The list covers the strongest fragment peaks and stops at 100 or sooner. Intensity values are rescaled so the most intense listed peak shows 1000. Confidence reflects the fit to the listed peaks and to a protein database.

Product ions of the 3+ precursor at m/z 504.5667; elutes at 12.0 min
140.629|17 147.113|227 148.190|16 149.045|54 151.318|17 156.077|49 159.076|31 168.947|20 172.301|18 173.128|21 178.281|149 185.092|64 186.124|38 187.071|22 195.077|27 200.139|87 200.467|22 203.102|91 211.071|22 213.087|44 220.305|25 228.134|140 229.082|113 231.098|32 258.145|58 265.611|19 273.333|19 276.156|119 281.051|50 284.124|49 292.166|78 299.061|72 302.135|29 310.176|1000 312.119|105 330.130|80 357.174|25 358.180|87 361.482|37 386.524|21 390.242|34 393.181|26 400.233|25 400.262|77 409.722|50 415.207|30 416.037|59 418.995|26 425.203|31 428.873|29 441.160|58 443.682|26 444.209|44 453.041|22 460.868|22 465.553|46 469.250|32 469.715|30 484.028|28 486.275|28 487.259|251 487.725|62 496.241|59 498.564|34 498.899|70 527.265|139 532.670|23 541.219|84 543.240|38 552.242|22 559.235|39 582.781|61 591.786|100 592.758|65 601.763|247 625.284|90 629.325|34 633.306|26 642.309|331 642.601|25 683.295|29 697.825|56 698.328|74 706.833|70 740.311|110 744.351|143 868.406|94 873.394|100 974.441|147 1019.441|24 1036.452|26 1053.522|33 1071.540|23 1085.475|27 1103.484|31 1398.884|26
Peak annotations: 147.113 = y1 +K, 310.176 = y2 +Y, 425.203 = y3 +D, 496.241 = y4 +A, 625.284 = y5 +E, 740.311 = y6 +D, 868.406 = y7 +K, 1053.522 = y9 +GK, 527.265 = y9++, 591.786 = y10++ +E, 642.309 = y11++ +T, 706.833 = y12++ +E, 229.082 = b2 +(+42.01)-GE, 330.130 = b3 +T, 444.209 = b8++, 601.763 = b11++ +EAD, 683.295 = b12++ +Y, 292.166 = y2-H2O, 582.781 = y10-H2O++, 633.306 = y11-H2O++, 697.825 = y12-H2O++, 211.071 = b2-H2O, 312.119 = b3-H2O, 441.160 = b4-H2O, 592.758 = b11-H2O++, 302.135 = a3, 498.564 = p-H2O+++, 159.076 = internal-EG-CO, 186.124 = internal-GK, 187.071 = internal-EG, 203.102 = internal-ET-CO, 213.087 = internal-ET-H2O, 231.098 = internal-ET, 698.328 = y12-H2O++ isotope
Top candidate: (+42.01)-GETEGKKDEADYK, 0.99
Modified residues: acetylation on the N-terminus; Formula: C63H98N16O27; Calculated mass: 1510.6787 Da; Backbone bonds with an ion: 11 of 12; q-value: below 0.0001; Protein match: Dynein axonemal light chain 4 (DNAL4, O96015); Neutral mass: 1510.678 Da; Residues whose order the peaks leave open: G5-K6

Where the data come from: The study's record names Homo sapiens and Mus musculus. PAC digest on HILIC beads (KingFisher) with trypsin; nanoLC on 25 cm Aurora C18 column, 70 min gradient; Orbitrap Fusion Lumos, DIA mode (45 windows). Proteins were digested with trypsin. Run on Orbitrap Fusion Lumos, fragmented with HCD.